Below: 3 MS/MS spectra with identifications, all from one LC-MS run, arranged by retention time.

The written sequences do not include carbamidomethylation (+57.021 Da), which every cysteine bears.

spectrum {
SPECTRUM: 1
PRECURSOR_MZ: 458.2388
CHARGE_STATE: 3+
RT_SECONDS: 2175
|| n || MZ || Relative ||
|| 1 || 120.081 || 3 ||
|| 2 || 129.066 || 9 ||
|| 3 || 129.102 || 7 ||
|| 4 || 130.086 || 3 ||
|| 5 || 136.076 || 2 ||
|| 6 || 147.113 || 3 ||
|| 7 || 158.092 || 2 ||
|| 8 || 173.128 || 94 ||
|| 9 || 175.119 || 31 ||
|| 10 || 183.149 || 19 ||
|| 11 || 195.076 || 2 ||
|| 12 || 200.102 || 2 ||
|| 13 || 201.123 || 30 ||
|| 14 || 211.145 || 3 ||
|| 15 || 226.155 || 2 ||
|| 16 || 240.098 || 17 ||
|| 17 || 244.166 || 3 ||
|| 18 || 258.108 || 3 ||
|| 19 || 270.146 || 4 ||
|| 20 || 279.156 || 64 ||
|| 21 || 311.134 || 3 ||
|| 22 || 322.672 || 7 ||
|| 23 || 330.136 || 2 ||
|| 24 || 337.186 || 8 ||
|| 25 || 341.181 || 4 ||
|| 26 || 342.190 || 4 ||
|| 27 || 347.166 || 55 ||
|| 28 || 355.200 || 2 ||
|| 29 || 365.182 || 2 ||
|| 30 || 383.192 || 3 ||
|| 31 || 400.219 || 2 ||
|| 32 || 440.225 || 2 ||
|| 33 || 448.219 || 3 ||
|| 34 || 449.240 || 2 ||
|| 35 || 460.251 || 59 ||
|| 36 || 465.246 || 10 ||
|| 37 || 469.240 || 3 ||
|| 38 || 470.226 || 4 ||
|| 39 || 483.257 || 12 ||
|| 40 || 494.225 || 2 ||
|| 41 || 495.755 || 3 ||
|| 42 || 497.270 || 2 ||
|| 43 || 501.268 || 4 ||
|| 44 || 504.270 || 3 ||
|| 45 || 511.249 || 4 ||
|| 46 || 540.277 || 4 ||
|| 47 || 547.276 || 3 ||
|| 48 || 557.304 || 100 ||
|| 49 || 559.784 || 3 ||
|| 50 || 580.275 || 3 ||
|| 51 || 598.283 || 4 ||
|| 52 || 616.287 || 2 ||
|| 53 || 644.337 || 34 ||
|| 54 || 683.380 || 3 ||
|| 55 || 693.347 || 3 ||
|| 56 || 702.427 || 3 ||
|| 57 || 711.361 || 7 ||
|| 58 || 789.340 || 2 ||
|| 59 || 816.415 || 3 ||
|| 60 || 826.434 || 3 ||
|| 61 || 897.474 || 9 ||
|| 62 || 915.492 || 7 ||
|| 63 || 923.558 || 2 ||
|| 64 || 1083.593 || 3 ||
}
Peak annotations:
m/z 158.092: y1-NH3
m/z 173.128: a2
m/z 175.119: y1
m/z 183.149: int. PL-CO
m/z 200.102: int. QA
m/z 201.123: b2
m/z 211.145: int. PL
m/z 240.098: int. EQ-H2O
m/z 258.108: int. EQ
m/z 279.156: y5 2+
m/z 322.672: y6 2+
m/z 347.166: y3
m/z 355.200: int. SPLG
m/z 383.192: int. PLGD
m/z 400.219: int. QASL
m/z 449.240: y9-H2O 2+
m/z 460.251: y4
m/z 511.249: b5-H2O
m/z 540.277: y5-NH3
m/z 557.304: y5
m/z 598.283: b6-H2O
m/z 644.337: y6
m/z 711.361: b7-H2O
m/z 816.415: b8
m/z 826.434: y8-H2O
m/z 897.474: y9-H2O
m/z 915.492: y9
Best candidate: SLEQASLSPLGDR
Confidence: 99%
Mods: none; Formula: C57H97N17O22; Monoisotopic mass: 1371.6994 Da; Share of listed intensity explained: 81%; Stretches of unproven order: S1-L2, E3-Q4, A5-L7, G11-D12

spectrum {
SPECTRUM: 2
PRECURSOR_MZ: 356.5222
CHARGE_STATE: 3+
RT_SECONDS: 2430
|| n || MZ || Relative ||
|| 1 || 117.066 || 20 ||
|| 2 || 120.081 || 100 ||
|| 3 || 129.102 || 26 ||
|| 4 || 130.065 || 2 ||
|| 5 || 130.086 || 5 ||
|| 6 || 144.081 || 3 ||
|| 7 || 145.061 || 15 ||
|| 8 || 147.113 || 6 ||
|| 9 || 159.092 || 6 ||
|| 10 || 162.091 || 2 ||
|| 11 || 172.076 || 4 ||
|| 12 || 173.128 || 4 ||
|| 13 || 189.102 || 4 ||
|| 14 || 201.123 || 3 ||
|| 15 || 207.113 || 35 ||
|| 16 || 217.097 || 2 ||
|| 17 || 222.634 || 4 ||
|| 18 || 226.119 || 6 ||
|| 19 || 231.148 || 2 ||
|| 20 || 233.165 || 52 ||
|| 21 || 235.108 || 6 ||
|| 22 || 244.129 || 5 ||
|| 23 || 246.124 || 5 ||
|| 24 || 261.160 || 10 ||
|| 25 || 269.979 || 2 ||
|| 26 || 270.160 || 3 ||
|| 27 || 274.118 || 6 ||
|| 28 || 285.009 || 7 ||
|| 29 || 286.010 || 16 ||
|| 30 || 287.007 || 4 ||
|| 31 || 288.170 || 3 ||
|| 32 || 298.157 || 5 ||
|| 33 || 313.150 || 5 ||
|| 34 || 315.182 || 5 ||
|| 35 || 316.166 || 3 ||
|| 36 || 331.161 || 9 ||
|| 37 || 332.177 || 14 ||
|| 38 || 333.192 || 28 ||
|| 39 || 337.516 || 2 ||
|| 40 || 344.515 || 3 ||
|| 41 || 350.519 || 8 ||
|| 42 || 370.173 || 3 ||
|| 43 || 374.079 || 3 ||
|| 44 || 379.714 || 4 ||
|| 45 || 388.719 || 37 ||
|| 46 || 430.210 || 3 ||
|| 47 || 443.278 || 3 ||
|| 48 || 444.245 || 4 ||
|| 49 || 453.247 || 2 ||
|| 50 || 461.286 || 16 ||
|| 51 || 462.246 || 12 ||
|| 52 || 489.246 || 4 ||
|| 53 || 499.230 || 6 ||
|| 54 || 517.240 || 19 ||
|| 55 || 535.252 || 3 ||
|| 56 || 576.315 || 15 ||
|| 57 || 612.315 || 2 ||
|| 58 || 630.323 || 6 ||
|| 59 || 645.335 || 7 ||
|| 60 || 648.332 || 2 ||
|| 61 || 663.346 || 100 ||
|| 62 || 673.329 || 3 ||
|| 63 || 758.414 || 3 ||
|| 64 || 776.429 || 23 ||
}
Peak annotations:
m/z 117.066: a2
m/z 120.081: immonium F
m/z 129.102: y1-H2O
m/z 130.086: y1-NH3
m/z 145.061: b2
m/z 147.113: y1
m/z 159.092: immonium W
m/z 173.128: int. LS-CO
m/z 201.123: int. LS
m/z 207.113: int. SF-CO
m/z 217.097: int. SF-H2O
m/z 222.634: y3-NH3 2+
m/z 231.148: y3 2+
m/z 233.165: int. FL-CO
m/z 235.108: int. SF
m/z 244.129: int. N[Deamidated]K
m/z 261.160: int. FL
m/z 274.118: b3-H2O
m/z 313.150: int. SN[Deamidated]K-H2O
m/z 315.182: y2-H2O
m/z 316.166: y2-NH3
m/z 331.161: int. SN[Deamidated]K
m/z 332.177: y5 2+
m/z 333.192: y2
m/z 337.516: y8 3+
m/z 350.519: prec-H2O 3+
m/z 379.714: y6-H2O 2+
m/z 388.719: y6 2+
m/z 430.210: int. N[Deamidated]KW
m/z 443.278: y3-H2O
m/z 444.245: int. LSN[Deamidated]K
m/z 453.247: y7-H2O 2+
m/z 461.286: y3
m/z 517.240: int. SN[Deamidated]KW
m/z 576.315: y4
m/z 645.335: y5-H2O
m/z 663.346: y5
m/z 758.414: y6-H2O
m/z 776.429: y6
Best candidate: GSFLSN[Deamidated]KWK
Confidence: 99%
Mods: deamidation on N6; Formula: C50H74N12O14; Monoisotopic mass: 1066.5447 Da; Share of listed intensity explained: 84%; Stretches of unproven order: none

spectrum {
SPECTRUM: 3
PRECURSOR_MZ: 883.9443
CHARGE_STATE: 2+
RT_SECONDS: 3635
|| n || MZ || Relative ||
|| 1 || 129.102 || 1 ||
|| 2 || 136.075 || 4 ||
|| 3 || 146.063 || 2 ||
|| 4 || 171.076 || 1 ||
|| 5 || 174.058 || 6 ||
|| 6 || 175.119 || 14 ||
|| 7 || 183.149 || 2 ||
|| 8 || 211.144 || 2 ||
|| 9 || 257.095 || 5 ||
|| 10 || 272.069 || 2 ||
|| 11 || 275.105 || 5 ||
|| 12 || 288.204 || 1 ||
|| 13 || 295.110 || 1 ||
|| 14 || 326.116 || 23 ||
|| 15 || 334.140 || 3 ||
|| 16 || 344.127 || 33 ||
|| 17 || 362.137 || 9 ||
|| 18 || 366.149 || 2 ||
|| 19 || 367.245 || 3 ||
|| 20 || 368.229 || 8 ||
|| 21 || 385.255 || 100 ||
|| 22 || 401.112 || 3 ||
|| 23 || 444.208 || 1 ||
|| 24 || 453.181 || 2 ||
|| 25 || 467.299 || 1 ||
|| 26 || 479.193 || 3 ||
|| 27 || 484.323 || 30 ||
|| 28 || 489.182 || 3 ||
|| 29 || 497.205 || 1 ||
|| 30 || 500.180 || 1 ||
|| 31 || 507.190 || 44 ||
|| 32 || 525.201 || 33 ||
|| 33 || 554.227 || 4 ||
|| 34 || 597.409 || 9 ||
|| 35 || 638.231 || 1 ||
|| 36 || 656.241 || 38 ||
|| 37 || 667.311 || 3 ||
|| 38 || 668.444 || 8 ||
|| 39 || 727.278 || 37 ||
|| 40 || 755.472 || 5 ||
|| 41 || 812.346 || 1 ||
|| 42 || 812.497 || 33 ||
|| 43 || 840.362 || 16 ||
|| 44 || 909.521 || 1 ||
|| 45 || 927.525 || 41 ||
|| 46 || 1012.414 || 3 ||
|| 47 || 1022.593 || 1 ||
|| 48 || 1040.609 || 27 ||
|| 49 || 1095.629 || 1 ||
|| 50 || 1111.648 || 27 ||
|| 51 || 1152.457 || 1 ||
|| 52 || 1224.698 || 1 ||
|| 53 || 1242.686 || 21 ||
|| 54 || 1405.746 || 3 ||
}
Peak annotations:
m/z 136.075: immonium Y
m/z 146.063: a1
m/z 174.058: b1
m/z 175.119: y1
m/z 183.149: int. PL-CO
m/z 211.144: int. PL
m/z 257.095: b2-H2O
m/z 275.105: b2
m/z 288.204: y2
m/z 295.110: int. YM
m/z 334.140: a3
m/z 344.127: b3-H2O
m/z 362.137: b3
m/z 366.149: int. YMA
m/z 367.245: y3-H2O
m/z 368.229: y3-NH3
m/z 385.255: y3
m/z 453.181: int. SYMA
m/z 467.299: y4-NH3
m/z 484.323: y4
m/z 497.205: a4
m/z 507.190: b4-H2O
m/z 525.201: b4
m/z 597.409: y5
m/z 638.231: b5-H2O
m/z 656.241: b5
m/z 668.444: y6
m/z 727.278: b6
m/z 755.472: y7
m/z 812.497: y8
m/z 840.362: b7
m/z 909.521: y9-H2O
m/z 927.525: y9
m/z 1012.414: b9
m/z 1022.593: y10-H2O
m/z 1040.609: y10
m/z 1111.648: y11
m/z 1242.686: y12
m/z 1405.746: y13
Best candidate: [Acetyl]-MTSYMAIDGSALVPLR
Confidence: 99%
Mods: acetylation on the N-terminus; Formula: C77H127N19O24S2; Monoisotopic mass: 1765.8743 Da; Share of listed intensity explained: 92%; Stretches of unproven order: none

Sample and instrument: The biological material was derived from Homo sapiens. The peptides come from proteins digested with trypsin. Fragmentation: HCD.